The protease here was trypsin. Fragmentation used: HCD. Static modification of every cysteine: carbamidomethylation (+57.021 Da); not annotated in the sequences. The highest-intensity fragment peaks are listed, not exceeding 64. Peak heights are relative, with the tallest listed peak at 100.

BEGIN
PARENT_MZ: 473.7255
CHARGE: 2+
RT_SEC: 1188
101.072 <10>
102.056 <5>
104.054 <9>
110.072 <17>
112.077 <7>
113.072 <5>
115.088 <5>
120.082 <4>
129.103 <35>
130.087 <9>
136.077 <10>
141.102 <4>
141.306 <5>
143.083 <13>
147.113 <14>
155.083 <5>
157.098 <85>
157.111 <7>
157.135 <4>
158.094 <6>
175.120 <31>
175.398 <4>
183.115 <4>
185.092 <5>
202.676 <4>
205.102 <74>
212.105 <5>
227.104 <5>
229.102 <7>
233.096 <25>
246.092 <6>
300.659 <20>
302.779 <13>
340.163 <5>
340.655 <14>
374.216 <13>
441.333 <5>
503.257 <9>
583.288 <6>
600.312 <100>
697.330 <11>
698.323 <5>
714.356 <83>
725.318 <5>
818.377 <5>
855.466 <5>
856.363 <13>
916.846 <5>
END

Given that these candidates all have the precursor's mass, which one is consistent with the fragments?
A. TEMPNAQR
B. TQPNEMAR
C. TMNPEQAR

(C)
b and y ion matches: 2 for A, 1 for B and 7 for C.

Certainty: 99%
Fragment assignments:
* 101.072 = immonium Q
* 102.056 = immonium E
* 104.054 = immonium M
* 158.094 = y1-NH3
* 175.120 = y1
* 205.102 = a2
* 212.105 = internal-NP
* 227.104 = internal-PE
* 233.096 = b2
* 246.092 = internal-MN
* 300.659 = y5^2+
* 374.216 = y3
* 503.257 = y4
* 583.288 = y5-NH3
* 600.312 = y5
* 697.330 = y6-NH3
* 714.356 = y6